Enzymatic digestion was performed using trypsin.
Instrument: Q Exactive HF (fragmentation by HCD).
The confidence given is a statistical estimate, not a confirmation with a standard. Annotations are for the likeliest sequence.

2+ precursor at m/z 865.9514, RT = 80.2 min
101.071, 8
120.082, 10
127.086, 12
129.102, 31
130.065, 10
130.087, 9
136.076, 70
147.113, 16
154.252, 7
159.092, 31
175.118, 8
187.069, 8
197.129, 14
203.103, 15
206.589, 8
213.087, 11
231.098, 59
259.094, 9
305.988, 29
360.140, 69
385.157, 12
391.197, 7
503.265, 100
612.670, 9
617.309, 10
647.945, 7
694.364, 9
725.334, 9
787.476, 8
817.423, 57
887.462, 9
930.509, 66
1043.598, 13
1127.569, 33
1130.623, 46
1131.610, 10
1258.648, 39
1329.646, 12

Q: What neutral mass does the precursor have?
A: (m/z − 1.00728) × 2 = 1729.888 Da.

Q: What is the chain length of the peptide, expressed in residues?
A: It has 15 residues.

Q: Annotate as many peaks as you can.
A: 147.113 (y1), 503.265 (y4), 617.309 (y5), 817.423 (y7), 930.509 (y8), 1043.598 (y9), 1130.623 (y10), 231.098 (b2), 360.140 (b3), 129.102 (y1-H2O), 130.087 (y1-NH3), 213.087 (b2-H2O), 203.103 (a2), 259.094 (int(EE)), 101.071 (immonium Q)

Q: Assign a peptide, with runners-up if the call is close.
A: TEEIQSIISLNPC(+57.02)VK, probability 99%

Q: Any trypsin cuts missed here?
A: None were missed.

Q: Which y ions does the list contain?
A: y1, y4, y5, y7, y8, y9 and y10.

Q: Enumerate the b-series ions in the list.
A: b2 and b3.

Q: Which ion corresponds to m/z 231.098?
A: m/z 231.098 is b2: the first 2 residues (TE), charge 1+.